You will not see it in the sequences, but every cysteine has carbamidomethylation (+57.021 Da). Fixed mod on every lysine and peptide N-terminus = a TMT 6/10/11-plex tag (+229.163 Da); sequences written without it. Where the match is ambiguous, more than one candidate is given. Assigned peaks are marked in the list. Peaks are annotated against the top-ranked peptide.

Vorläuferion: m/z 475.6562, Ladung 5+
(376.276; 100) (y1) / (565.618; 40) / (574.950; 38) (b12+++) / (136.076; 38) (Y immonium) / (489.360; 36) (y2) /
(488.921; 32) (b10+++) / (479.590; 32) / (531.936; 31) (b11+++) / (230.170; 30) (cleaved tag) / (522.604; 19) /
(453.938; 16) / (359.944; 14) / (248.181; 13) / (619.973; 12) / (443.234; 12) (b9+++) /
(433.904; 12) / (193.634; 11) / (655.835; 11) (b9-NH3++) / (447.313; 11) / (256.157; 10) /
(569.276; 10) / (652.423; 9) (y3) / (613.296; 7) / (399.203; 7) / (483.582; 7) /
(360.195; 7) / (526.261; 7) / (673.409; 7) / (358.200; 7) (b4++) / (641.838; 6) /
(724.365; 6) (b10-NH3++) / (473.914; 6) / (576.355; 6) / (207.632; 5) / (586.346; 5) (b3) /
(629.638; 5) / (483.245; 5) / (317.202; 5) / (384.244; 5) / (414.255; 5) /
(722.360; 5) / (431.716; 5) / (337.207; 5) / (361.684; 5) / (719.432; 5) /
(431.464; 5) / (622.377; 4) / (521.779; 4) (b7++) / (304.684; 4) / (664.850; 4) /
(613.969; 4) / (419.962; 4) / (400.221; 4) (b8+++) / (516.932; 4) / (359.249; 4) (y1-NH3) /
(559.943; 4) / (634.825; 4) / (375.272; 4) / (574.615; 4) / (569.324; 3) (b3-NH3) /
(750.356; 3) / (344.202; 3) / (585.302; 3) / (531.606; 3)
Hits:
- AREEQAQREHEEYLK [99%]
PTMs: only the fixed ones
Elemental formula: C96[13C]8H166N28[15N]2O33
Precursor error: +0.1 ppm
Matched intensity: 50%
Bond coverage: 10 of 14
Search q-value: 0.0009
Organism: Homo sapiens
Neutral mass: 2373.245 Da
Residues whose order the peaks leave open: A1-E3, Q5-Q7

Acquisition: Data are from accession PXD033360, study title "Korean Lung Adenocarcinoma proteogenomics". The specimen is from Homo sapiens. Recorded for this sample: material: lung tissue; clinical group: never-smoker lung adenocarcinoma without EGFR or ALK alteration; extract: tryptic peptides, high-pH reversed-phase fraction, global proteome; fraction: 12. The proteins were cleaved with trypsin. The instrument in this experiment was Q Exactive; ions were fragmented by HCD.